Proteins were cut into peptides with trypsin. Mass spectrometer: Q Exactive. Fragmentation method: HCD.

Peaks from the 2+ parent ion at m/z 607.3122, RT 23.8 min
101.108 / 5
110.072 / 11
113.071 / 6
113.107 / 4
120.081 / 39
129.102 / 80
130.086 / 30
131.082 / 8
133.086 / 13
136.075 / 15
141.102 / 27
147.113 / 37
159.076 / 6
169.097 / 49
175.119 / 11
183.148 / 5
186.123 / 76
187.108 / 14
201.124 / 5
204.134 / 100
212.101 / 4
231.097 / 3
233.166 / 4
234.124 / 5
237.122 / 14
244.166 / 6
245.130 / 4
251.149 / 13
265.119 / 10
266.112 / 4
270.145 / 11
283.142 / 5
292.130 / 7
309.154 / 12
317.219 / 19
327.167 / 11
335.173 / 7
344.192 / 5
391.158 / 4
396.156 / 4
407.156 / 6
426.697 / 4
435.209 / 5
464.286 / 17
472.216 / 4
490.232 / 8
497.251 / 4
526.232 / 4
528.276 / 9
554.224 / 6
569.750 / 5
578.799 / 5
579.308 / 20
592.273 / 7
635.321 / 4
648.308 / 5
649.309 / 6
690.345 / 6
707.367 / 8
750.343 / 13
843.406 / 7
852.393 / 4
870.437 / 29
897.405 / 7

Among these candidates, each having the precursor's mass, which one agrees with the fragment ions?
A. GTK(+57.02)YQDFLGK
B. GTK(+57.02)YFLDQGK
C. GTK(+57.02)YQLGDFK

Answer: A

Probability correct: 90%
Fragment matches: 204.134 y2+, 129.102 y1-H2O+, 186.123 y2-H2O+, 120.081 imm. F, 147.113 y1+, 130.086 y1-NH3+, 870.437 y7+, 579.308 y5+, 317.219 y3+, 464.286 y4+, 136.075 imm. Y, 187.108 y2-NH3+, 750.343 b6+, 309.154 b5-H2O++, 327.167 b3-NH3+, 528.276 y8++, 131.082 a2+, 490.232 b4-NH3+, 707.367 y6+, 592.273 internal K(+57.02)YQD, 897.405 b7+, 292.130 internal YQ, 159.076 b2+, 690.345 y6-NH3+, 554.224 internal YQDF, 407.156 internal YQD, 101.108 imm. K, 344.192 b3+, 578.799 y9++, 635.321 b5+, 391.158 internal QDF